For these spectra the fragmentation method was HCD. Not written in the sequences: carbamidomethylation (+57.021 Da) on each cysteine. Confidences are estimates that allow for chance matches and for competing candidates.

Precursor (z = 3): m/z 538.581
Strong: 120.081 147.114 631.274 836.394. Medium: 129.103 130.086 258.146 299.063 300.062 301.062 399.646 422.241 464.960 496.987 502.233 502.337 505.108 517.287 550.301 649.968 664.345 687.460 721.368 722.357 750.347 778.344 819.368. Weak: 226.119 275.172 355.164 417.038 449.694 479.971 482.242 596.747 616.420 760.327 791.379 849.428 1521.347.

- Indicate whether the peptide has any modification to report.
  No, there is none to report.

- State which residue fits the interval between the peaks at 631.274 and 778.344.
  Gap: 147.070 | Match: phenylalanine (F) | Residue mass: 147.068

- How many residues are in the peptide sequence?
  Peptide length = 13 residues.

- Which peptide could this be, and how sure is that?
  1. FPQEEFDGNQFQK (0.99)

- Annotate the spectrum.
  immonium F: 120.081
y(1)-H2O: 129.103
y(1)-NH3: 130.086
y(1): 147.114
int(PQ): 226.119
y(2)-NH3: 258.146
y(2): 275.172
int(PQE): 355.164
y(3): 422.241
b(4): 502.233
y(4): 550.301
b(5): 631.274
y(5): 664.345
y(6): 721.368
a(6): 750.347
b(6)-H2O: 760.327
b(6): 778.344
y(7)-NH3: 819.368
y(7): 836.394

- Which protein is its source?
  Interferon alpha-14 (IFNA14, P01570), residues 61 to 73 (shared; other genes: 4).

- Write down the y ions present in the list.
  y1, y2, y3, y4, y5, y6 and y7.

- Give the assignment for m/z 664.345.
  The ion y(5) accounts for m/z 664.345: the last 5 residues (NQFQK), charge 1+.